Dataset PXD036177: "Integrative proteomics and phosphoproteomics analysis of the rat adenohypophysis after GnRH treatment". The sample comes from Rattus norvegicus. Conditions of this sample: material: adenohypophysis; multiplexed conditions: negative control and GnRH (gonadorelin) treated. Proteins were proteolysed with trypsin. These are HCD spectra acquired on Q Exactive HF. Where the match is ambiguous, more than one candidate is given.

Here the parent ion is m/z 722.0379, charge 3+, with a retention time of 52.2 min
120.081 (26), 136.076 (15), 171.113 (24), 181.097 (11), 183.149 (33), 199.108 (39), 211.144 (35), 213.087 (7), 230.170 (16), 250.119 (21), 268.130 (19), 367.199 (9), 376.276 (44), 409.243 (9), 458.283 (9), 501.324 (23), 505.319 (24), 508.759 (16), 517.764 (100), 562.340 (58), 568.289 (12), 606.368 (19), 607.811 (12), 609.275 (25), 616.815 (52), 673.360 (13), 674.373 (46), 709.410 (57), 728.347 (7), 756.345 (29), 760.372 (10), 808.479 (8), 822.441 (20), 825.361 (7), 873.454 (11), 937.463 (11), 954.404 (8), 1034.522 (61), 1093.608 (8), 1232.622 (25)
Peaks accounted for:
562.340 → y3
709.410 → y4
376.276 → y1
756.345 → b4
120.081 → Imm-F
609.275 → b3
505.319 → y2
230.170 → tag ion
458.283 → b2
1093.608 → y8
808.479 → y5
954.404 → b6-H2O
825.361 → b5-H2O
728.347 → a4
Assignment: (+229.16)-IDC(+47.98)FSEVPTSVFGEK(+229.16)
Assignment confidence: 0.90
Other candidates: n/a
Chemical formula: C90[13C]8H152N18[15N]2O32S | Protein: Nucleolar protein 56 (Nop56, F7FCF9) | Location: 382-396 | Species: Rattus norvegicus | Neutral mass: 2163.092 Da